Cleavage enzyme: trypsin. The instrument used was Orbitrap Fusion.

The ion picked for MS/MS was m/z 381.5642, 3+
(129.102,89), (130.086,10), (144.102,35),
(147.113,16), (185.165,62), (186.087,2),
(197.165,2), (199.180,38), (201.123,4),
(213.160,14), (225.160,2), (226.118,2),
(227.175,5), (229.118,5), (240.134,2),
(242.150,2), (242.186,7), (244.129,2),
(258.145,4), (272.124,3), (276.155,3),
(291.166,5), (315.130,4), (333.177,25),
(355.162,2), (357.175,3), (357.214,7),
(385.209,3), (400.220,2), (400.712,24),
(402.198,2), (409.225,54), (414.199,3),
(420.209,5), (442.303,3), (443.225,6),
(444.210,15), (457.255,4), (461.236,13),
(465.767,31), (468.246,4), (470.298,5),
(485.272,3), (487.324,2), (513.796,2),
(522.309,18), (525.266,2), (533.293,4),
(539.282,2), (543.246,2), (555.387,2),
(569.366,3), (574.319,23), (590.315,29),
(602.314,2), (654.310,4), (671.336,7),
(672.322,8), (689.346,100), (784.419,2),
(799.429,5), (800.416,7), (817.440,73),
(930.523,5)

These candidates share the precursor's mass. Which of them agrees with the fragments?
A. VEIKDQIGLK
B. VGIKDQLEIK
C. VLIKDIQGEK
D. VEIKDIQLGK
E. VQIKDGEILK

C

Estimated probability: 99%
Fragment matches: {"129.10": "y1-H2O", "130.09": "y1-NH3", "147.11": "y1", "185.17": "a2", "186.09": "internal QG", "199.18": "internal LI-CO", "201.12": "internal DI-CO", "213.16": "b2", "227.18": "internal LI", "229.12": "internal DI", "242.15": "internal IQ", "242.19": "internal IK", "244.13": "internal KD", "258.15": "y2-H2O", "276.16": "y2", "315.13": "internal QGE", "333.18": "y3", "357.18": "internal DIQ", "357.21": "internal IKD", "400.22": "y7-H2O++", "400.71": "y7-NH3++", "409.23": "y7++", "414.20": "internal DIQG", "443.23": "y4-H2O", "444.21": "y4-NH3", "457.26": "y8-NH3++", "461.24": "y4", "465.77": "y8++", "470.30": "internal LIKD", "485.27": "internal KDIQ", "513.80": "y9-NH3++", "522.31": "y9++", "569.37": "b5", "574.32": "y5", "671.34": "y6-H2O", "672.32": "y6-NH3", "689.35": "y6", "799.43": "y7-H2O", "800.42": "y7-NH3", "817.44": "y7", "930.52": "y8"}